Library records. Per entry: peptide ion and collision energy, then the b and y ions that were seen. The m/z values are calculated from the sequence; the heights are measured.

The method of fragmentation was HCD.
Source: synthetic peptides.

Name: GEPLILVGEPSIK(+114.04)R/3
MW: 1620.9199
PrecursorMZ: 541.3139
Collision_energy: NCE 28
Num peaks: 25
175.119 40 y(1)+
187.071 300 b(2)+
265.674 20 y(3)++
284.124 30 b(3)+
357.716 999 y(5)++
397.208 40 b(4)+
417.257 100 y(2)+
450.749 10 y(7)++
500.283 60 y(8)++
510.292 50 b(5)+
530.341 100 y(3)+
556.825 50 y(9)++
613.367 80 y(10)++
617.373 160 y(4)+
623.376 90 b(6)+
669.909 20 y(11)++
714.426 699 y(5)+
718.435 300 y(12)++
722.445 240 b(7)+
779.466 20 b(8)+
843.468 50 y(6)+
900.490 350 y(7)+
999.558 150 y(8)+
1112.642 90 y(9)+
1225.726 30 y(10)+

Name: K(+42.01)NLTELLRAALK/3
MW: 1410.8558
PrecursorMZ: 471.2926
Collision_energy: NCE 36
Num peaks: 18
147.113 999 y(1)+
260.197 370 y(2)+
285.156 949 b(2)+
331.234 40 y(3)+
392.774 220 y(7)++
398.240 140 b(3)+
402.271 140 y(4)+
457.295 160 y(8)++
505.803 60 b(8)++
507.819 569 y(9)++
558.372 270 y(5)+
564.361 420 y(10)++
621.382 330 y(11)++
671.456 509 y(6)+
784.540 759 y(7)+
913.583 919 y(8)+
1014.631 869 y(9)+
1152.674 50 b(10)+

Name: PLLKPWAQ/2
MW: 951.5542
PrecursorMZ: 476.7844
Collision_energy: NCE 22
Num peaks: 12
147.076 509 y(1)+
211.144 440 b(2)+
218.114 130 y(2)+
324.228 120 b(3)+
403.750 90 b(7)++
452.323 90 b(4)+
501.246 190 y(4)+
629.341 190 y(5)+
735.455 110 b(6)+
742.425 999 y(6)+
806.492 410 b(7)+
855.509 250 y(7)+

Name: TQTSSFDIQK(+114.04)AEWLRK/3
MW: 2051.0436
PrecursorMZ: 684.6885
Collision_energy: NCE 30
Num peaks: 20
147.113 40 y(1)+
230.114 559 b(2)+
303.214 90 y(2)+
331.161 70 b(3)+
416.298 70 y(3)+
522.801 50 y(7)++
586.830 50 y(8)++
602.377 170 y(4)+
643.372 170 y(9)++
700.886 100 y(10)++
731.420 150 y(5)+
774.420 170 y(11)++
802.457 260 y(6)+
817.936 250 y(12)++
861.452 370 y(13)++
911.976 999 y(14)++
1044.595 160 y(7)+
1172.653 150 y(8)+
1285.738 50 y(9)+
1400.765 30 y(10)+

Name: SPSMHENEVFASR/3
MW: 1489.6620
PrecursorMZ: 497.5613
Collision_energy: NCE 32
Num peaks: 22
175.119 70 y(1)+
185.092 110 b(2)+
240.632 50 y(4)++
262.151 90 y(2)+
333.188 300 y(3)+
392.158 40 b(7)++
456.679 90 b(8)++
480.257 999 y(4)+
540.224 40 b(5)+
544.760 180 y(9)++
579.325 230 y(5)+
610.280 30 y(10)++
653.796 150 y(11)++
669.266 30 b(6)+
702.322 60 y(12)++
708.367 70 y(6)+
783.309 50 b(7)+
822.410 120 y(7)+
912.352 240 b(8)+
951.453 130 y(8)+
1011.420 40 b(9)+
1088.512 40 y(9)+

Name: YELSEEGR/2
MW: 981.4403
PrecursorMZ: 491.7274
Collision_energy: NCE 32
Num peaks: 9
175.119 50 y(1)+
232.140 110 y(2)+
293.113 470 b(2)+
361.183 90 y(3)+
406.197 10 b(3)+
490.226 110 y(4)+
577.258 519 y(5)+
690.342 999 y(6)+
819.384 240 y(7)+

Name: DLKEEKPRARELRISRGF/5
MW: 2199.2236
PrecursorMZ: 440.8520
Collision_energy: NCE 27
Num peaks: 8
166.086 999 y(1)+
229.118 285 b(2)+
424.759 571 y(7)++
486.256 143 b(4)+
486.620 143 y(12)+++
489.280 143 y(8)++
572.332 285 y(14)+++
615.346 571 y(15)+++

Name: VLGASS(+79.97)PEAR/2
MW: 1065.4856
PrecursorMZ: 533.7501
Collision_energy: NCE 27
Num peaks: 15
175.119 80 y(1)+
213.160 310 b(2)+
246.156 40 y(2)+
270.181 110 b(3)+
341.218 30 b(4)+
363.645 30 y(6)++
427.674 70 y(8)++
428.250 20 b(5)+
472.251 200 y(4)+
484.216 160 y(9)++
639.250 40 y(5)+
726.282 150 y(6)+
797.319 60 y(7)+
854.340 999 y(8)+
967.424 90 y(9)+

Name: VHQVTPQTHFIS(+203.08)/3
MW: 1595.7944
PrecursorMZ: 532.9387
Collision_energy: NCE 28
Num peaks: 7
237.135 999 b(2)+
365.193 470 b(3)+
464.262 110 b(4)+
514.767 290 b(9)++
565.309 110 b(5)+
588.301 719 b(10)++
644.844 430 b(11)++

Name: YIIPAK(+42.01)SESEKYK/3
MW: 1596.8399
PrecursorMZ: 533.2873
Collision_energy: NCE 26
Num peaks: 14
147.113 10 y(1)+
277.155 240 b(2)+
310.176 20 y(2)+
390.239 30 b(3)+
520.767 10 y(8)++
556.285 30 y(9)++
604.812 999 y(10)++
654.346 10 y(5)+
661.354 819 y(11)++
717.896 60 y(12)++
870.420 30 y(7)+
1040.526 10 y(8)+
1111.563 20 y(9)+
1208.616 10 y(10)+

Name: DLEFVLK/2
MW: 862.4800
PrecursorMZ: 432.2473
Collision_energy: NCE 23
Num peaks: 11
147.113 81 y(1)+
229.118 314 b(2)+
260.197 116 y(2)+
358.161 70 b(3)+
359.265 58 y(3)+
374.734 58 y(6)++
505.229 23 b(4)+
506.334 267 y(4)+
604.298 23 b(5)+
635.376 999 y(5)+
748.460 12 y(6)+

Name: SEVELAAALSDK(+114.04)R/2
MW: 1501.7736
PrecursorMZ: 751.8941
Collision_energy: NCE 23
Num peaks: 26
175.119 70 y(1)+
217.082 160 b(2)+
316.150 160 b(3)+
417.257 390 y(2)+
445.193 370 b(4)+
529.801 50 y(9)++
532.284 260 y(3)+
558.277 360 b(5)+
594.323 150 y(10)++
619.316 859 y(4)+
629.314 490 b(6)+
643.857 320 y(11)++
700.351 420 b(7)+
708.378 20 y(12)++
732.400 819 y(5)+
771.388 559 b(8)+
803.437 889 y(6)+
874.474 999 y(7)+
884.472 320 b(9)+
945.511 849 y(8)+
971.504 110 b(10)+
1058.595 270 y(9)+
1086.531 70 b(11)+
1187.638 150 y(10)+
1286.706 20 y(11)+
1328.669 40 b(12)+